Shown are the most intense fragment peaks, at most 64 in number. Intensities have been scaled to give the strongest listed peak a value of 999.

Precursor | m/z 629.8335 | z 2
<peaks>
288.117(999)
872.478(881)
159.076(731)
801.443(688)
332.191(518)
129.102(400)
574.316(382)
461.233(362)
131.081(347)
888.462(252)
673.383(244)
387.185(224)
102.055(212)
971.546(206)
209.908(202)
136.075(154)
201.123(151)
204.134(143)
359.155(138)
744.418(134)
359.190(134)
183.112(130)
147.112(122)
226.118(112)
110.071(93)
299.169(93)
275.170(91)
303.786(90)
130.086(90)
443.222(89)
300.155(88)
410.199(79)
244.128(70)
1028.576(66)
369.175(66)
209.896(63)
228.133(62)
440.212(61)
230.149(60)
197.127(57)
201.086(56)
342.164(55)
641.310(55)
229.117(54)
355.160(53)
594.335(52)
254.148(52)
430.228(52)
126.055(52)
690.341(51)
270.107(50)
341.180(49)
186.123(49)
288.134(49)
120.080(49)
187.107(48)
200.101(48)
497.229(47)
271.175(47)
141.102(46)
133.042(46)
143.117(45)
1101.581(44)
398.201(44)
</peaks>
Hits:
1. SAEVAGAVIEGAK[Carbamidomethyl] (confidence 0.70)
Annotated peaks:
102.055 → imm E
131.081 → a2
159.076 → b2
186.123 → y1-H2O
187.107 → y1-NH3
200.101 → internal AGA
201.086 → internal AE
201.123 → internal EV-CO
204.134 → y1
228.133 → internal VAG
229.117 → internal EV
270.107 → b3-H2O
275.170 → y2
288.117 → b3
299.169 → internal VAGA
300.155 → internal AEV
332.191 → y3
359.190 → a4
369.175 → b4-H2O
387.185 → b4
440.212 → b5-H2O
443.222 → y4-H2O
461.233 → y4
497.229 → b6-H2O
574.316 → y5
673.383 → y6
744.418 → y7
801.443 → y8
872.478 → y9
971.546 → y10

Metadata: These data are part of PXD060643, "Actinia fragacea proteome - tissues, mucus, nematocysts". Derived from Actinia fragacea. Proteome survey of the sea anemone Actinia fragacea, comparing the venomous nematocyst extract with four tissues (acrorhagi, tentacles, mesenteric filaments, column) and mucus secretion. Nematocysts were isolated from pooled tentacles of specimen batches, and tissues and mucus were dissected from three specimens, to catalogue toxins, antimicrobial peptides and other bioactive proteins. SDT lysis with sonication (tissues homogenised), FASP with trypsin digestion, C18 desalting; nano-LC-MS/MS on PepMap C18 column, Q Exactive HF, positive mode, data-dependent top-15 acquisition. The sample: extract: SDT buffer protein extract, trypsin digest. Cleaved with trypsin. Instrument: Q Exactive HF, HCD.